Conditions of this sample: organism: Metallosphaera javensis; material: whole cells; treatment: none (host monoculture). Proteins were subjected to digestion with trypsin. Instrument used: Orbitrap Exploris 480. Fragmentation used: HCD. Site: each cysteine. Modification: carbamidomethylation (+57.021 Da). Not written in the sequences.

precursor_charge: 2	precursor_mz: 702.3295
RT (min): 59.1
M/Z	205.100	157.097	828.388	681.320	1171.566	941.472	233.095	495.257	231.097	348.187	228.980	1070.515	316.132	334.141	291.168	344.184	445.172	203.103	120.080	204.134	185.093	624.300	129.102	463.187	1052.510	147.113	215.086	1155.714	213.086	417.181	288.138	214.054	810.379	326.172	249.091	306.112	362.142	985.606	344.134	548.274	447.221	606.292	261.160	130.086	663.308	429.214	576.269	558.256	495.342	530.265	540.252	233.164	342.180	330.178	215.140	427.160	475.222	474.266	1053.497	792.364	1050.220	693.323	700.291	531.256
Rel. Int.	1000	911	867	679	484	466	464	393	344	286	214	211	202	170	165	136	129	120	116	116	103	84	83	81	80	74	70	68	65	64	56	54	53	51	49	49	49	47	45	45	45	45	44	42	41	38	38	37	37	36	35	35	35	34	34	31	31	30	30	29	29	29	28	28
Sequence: TMTELFGEFGSGK [99%]
Modifications: none
Chemical formula: C62H94N14O21S
Theoretical neutral mass: 1402.6439 Da
Explained intensity: 78%
Backbone bonds with an ion: 11 of 12
Fragment ions:
- a2, 205.100
- y8, 828.388
- y7, 681.320
- y11, 1171.566
- y9, 941.472
- b2, 233.095
- y5, 495.257
- int TE, 231.097
- y4, 348.187
- y10, 1070.515
- b3-H2O, 316.132
- b3, 334.141
- y3, 291.168
- int TEL, 344.184
- b4-H2O, 445.172
- int TE-CO, 203.103
- Imm-F, 120.080
- y2, 204.134
- y6, 624.300
- y1-H2O, 129.102
- b4, 463.187
- y10-H2O, 1052.510
- y1, 147.113
- b2-H2O, 215.086
- int TE-H2O, 213.086
- y8-H2O, 810.379
- int TEL-H2O, 326.172
- a5, 548.274
- int ELFG, 447.221
- y6-H2O, 606.292
- int LF, 261.160
- y1-NH3, 130.086
- y7-H2O, 663.308
- b5, 576.269
- b5-H2O, 558.256
- int LF-CO, 233.164
- y4-H2O, 330.178
- int MTEL, 475.222
- y10-NH3, 1053.497
- precursor-H2O 2+, 693.323